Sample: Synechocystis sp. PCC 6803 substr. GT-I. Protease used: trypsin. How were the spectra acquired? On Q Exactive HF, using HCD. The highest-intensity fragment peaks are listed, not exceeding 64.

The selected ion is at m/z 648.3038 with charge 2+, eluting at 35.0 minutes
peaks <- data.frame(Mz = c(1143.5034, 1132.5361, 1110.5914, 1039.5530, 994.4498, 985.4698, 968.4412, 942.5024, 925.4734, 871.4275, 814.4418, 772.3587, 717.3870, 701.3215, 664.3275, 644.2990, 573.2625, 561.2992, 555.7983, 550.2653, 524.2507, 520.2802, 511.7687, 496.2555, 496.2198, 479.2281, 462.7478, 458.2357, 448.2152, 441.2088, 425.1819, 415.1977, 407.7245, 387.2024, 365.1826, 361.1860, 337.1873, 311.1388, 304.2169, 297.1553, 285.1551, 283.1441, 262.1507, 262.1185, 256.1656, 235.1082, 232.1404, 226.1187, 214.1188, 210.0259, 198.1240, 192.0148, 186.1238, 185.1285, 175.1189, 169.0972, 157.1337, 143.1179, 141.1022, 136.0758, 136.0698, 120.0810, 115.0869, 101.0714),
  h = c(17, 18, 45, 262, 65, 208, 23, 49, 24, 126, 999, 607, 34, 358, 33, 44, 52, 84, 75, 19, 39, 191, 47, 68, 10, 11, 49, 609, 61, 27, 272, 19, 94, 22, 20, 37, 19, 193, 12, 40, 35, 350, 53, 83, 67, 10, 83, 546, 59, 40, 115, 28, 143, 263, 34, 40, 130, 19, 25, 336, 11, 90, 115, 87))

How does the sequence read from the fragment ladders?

The neutral mass is 1294.593 Da for the 2+ precursor at m/z 648.3038.

The y series goes from the C-terminus, and its starting value is water plus a proton (19.018):
y1 175.1189: +156.1011 = R
y2 232.1404: +57.0215 = G
y3 361.1860: +129.0456 = E
y4 458.2357: +97.0497 = P
y5 573.2625: +115.0268 = D
y6 644.2990: +71.0365 = A
y7 701.3215: +57.0225 = G
y8 772.3587: +71.0372 = A
y9 871.4275: +99.0688 = V
y10 985.4698: +114.0423 = N
y11 1132.5361: +147.0663 = F
Gap from the last y ion to MH+: 163.06 = Y

b series from the N-terminal end, starting value H+ (1.007):
b2 311.1388: +310.1315 = maybe F + Y; order not shown
b3 425.1819: +114.0431 = N
b4 524.2507: +99.0688 = V

The matching sequence is YFNVAGADPEGR, which has a calculated mass of 1294.594 Da.

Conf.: very strong, 99%
Peak labels: 175.1189 (y1), 232.1404 (y2), 361.1860 (y3), 458.2357 (y4), 573.2625 (y5), 644.2990 (y6), 701.3215 (y7), 772.3587 (y8), 871.4275 (y9), 985.4698 (y10), 1132.5361 (y11), 311.1388 (b2), 425.1819 (b3), 524.2507 (b4), 441.2088 (y4-NH3), 968.4412 (y10-NH3), 283.1441 (a2), 496.2555 (a4), 186.1238 (int. NV-CO), 214.1188 (int. NV), 262.1185 (int. FN), 285.1551 (int. NVA), 120.0810 (Imm-F), 136.0758 (Imm-Y)
Likely interfering peptide: ALAPQPGVLGESR, charge 2, m/z 647.86; its peaks: 185.1285 (b2), 256.1656 (b3), 262.1507 (y2), 448.2152 (y4), 561.2992 (y5), 717.3870 (y7), 814.4418 (y8), 942.5024 (y9), 1039.5530 (y10), 1110.5914 (y11)